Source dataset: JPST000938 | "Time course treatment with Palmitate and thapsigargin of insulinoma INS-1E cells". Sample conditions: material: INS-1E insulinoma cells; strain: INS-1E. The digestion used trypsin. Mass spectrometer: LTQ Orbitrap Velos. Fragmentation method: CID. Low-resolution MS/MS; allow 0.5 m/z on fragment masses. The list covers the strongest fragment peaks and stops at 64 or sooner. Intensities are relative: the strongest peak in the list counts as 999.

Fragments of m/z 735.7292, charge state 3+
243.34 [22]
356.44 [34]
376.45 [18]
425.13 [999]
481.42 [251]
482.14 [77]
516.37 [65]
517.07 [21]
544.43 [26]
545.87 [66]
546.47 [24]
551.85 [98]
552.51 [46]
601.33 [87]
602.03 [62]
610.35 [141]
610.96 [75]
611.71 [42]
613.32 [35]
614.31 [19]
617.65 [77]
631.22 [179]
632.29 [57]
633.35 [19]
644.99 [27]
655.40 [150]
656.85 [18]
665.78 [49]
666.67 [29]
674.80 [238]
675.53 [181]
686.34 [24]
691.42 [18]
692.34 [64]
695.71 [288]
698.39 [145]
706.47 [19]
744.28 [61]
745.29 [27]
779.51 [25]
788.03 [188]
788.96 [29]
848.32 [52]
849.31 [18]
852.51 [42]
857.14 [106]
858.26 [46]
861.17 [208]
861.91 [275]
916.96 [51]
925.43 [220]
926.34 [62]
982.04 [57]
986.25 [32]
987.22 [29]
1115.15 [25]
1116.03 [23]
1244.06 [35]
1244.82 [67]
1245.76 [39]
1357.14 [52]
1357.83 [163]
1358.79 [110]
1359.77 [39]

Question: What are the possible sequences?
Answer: (+42.01)-AELQM(+15.99)LLEEEIPSGK(+304.21)R
Posterior probability: 0.99

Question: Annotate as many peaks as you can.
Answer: y5 2+ at 425.13 | y6 2+ at 481.42 | y7 2+ at 545.87 | y8 2+ at 610.35 | y9 2+ at 674.80 | y11 2+ at 788.03 | y12 2+ at 861.91 | y13 2+ at 925.43 | y14 2+ at 982.04 | y14 3+ at 655.40 | y15 3+ at 698.39 | b2 at 243.34 | b5 at 631.22 | b6 at 744.28 | b10 at 1244.82 | b11 at 1357.83 | y8-H2O 2+ at 601.33 | b5-H2O at 613.32 | b5 M+1 at 632.29 | b6 M+1 at 745.29 | b10 M+1 at 1245.76 | b11 M+1 at 1358.79

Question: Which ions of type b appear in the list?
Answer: b2, b5, b6, b10 and b11.

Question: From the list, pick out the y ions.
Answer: y5, y6, y7, y8, y9, y11, y12, y13, y14 and y15.

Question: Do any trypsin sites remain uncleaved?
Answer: Missed sites: 1, after K15.

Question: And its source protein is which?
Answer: Abl interactor 1 (Abi1, Q9QZM5, Rattus norvegicus), residues 2 to 17.